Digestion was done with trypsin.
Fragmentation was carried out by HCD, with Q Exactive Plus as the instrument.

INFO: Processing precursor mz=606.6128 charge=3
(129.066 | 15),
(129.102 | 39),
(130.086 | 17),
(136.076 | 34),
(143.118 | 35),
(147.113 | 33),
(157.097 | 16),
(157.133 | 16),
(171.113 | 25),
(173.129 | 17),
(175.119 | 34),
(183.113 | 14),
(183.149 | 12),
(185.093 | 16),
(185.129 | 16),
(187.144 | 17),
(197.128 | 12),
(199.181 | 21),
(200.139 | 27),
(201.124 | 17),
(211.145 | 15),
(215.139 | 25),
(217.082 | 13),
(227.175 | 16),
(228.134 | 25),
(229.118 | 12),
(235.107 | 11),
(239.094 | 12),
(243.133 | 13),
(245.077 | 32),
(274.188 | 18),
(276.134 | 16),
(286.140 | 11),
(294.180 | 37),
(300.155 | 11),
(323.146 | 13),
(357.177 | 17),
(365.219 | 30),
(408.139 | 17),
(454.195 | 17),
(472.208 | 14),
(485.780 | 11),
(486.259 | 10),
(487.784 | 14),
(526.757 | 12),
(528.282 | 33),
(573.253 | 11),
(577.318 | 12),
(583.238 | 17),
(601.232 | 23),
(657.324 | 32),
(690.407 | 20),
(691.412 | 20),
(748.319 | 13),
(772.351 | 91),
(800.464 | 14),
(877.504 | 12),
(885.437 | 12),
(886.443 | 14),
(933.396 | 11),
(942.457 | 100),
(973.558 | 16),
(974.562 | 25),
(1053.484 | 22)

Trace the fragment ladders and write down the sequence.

The precursor, m/z 606.6128 with charge state 3+, has neutral mass 1816.817 Da.

y series from the C-terminal end, starting value H2O + H+ (19.018):
y1 147.113: +128.095 = K
y2 294.180: +147.067 = F
y3 365.219: +71.039 = A
y4 528.282: +163.063 = Y
y5 657.324: +129.042 = E
y6 772.351: +115.027 = D
y7 885.437: +113.086 = L/I
y8 942.457: +57.020 = G
Intact peptide (MH+) less the final y ion: 875.37 = a gap of unknown composition

Take a proton (1.007) as the start and read the b series from the N-terminus:
b ion 129.066: +128.059 = possibly Q, or A + G (order not shown)
b ion 228.134: +99.068 = V
b ion 357.177: +129.043 = E
b ion 472.208: +115.031 = D
b ion 748.319: +276.111 = possibly E + F (order not shown)
b ion 933.396: +185.077 = possibly A + N, or G + Q (order not shown)

Across the two ladders, b 748.319 to the complement of y 942.457: 128.06 = Q

Reading, N- to C-terminus: <128.059>VED<276.111>QGLDEYAFK (unresolved stretches are given as masses). Leu and Ile weigh the same, so both are written L.

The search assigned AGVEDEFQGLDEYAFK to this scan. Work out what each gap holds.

128.059 = AG (calculated 128.059)
276.111 = EF (calculated 276.111)
Peptide mass: 1816.816 Da (calculated).

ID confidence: 99%
Peak labels: b2 129.066; y1-H2O 129.102; y1-NH3 130.086; imm Y 136.076; internal-GL-CO 143.118; y1 147.113; internal-GV 157.097; internal-GL 171.113; y3(2+) 183.113; a3 200.139; internal-VE-CO 201.124; internal-ED-CO 217.082; b3 228.134; internal-VE 229.118; internal-YA 235.107; internal-ED 245.077; internal-FQ 276.134; internal-GVE 286.140; y2 294.180; b4 357.177; y3 365.219; internal-DEY 408.139; b5-H2O 454.195; b5 472.208; y9-H2O(2+) 526.757; y4 528.282; b6-H2O 583.238; y5 657.324; b7 748.319; y6 772.351; y7 885.437; b9 933.396; y8 942.457; y9-NH3 1053.484